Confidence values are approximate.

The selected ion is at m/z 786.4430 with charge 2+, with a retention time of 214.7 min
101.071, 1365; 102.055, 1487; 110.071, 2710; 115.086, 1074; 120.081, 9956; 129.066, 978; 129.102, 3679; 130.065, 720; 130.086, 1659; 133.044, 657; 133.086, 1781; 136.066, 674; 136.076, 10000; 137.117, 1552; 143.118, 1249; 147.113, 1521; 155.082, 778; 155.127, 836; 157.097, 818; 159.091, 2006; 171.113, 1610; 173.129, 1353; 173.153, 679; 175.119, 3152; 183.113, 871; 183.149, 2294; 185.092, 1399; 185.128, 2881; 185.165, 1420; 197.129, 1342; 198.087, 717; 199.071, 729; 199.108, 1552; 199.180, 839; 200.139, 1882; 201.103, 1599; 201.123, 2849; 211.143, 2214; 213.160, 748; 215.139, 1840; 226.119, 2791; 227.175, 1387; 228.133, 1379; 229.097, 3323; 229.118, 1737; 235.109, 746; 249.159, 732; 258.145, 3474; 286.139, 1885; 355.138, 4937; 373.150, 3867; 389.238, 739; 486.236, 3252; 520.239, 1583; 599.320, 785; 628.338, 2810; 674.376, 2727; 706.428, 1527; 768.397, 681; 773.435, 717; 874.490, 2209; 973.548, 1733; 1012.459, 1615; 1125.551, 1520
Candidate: (ac)-WSGLLVTVGEVLEK, 0.99
PTMs: acetylation on the N-terminus
Formula: C73H118N16O22
Monoisotopic mass: 1570.8607 Da
Precursor error: +6.9 ppm
Share of listed intensity explained: 33%
Bond coverage: 9 of 13
From protein: Protein PRRC1 (PRRC1, Q96M27)
Residues: 389-402
Taxon: Homo sapiens
Neutral mass: 1570.871 Da
Fragment annotation:
b_3-H2O	355.14
b_3	373.15
y_1-H2O	129.10
y_2-H2O	258.15
b_1	229.10
b_4	486.24
y_6	674.38
y_8	874.49
imm. W	159.09
int. VGE	286.14
y_9	973.55
y_1-NH3	130.09
a_1	201.10
y_1	147.11
imm. E	102.06
b_5	599.32
y_3	389.24
y_7	773.44

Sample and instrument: Sample source (organism): Homo sapiens. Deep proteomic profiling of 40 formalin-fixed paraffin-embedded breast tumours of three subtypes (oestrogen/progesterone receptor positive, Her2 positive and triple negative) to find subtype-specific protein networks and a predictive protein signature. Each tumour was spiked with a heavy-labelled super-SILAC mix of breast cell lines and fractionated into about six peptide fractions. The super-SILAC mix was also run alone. Protein digestion was performed with trypsin. The spectra were recorded with HCD fragmentation.